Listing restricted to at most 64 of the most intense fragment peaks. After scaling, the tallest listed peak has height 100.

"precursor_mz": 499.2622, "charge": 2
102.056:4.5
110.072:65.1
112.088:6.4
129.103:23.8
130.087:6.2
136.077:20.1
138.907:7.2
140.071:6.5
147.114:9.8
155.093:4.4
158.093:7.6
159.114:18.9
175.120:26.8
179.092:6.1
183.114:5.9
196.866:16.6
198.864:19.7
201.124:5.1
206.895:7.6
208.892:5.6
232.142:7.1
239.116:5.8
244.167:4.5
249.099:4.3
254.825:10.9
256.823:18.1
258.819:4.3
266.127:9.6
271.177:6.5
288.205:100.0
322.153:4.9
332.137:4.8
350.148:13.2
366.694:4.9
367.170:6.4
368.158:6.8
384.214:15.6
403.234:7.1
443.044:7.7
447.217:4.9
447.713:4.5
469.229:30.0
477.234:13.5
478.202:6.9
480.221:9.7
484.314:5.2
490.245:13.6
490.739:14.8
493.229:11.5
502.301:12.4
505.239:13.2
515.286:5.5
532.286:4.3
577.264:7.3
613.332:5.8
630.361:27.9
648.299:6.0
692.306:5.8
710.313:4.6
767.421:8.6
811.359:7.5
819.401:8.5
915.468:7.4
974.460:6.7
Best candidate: ETHQVDLR
Confidence: strong, 90%
Other candidates: -
Chemical formula: C41H68N14O15
Monoisotopic mass: 996.4989 Da
Explained intensity: 46%
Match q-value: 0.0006
Protein match: Importin subunit alpha (CAALFM_C500150CA, A0A1D8PMU8)
Location: 34-41
Protein's organism: Candida albicans
Annotated peaks: 102.056 (a1) | 110.072 (H immonium) | 112.088 (R-NH3 immonium) | 158.093 (y1-NH3) | 175.120 (y1) | 239.116 (int(TH)) | 266.127 (int(HQ)) | 271.177 (y2-NH3) | 288.205 (y2) | 350.148 (b3-H2O) | 368.158 (b3) | 384.214 (y6(2+)) | 403.234 (y3) | 480.221 (int(HQVD)) | 502.301 (y4) | 613.332 (y5-NH3) | 630.361 (y5) | 692.306 (b6-H2O) | 710.313 (b6) | 767.421 (y6)

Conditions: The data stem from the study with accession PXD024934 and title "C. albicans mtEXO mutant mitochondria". The sample originates from Candida albicans. Experimental condition: material: isolated mitochondria; extract: FASP trypsin digest. Peptides were generated by digestion with trypsin. Fragmentation was carried out by HCD, with LTQ Orbitrap Elite as the instrument.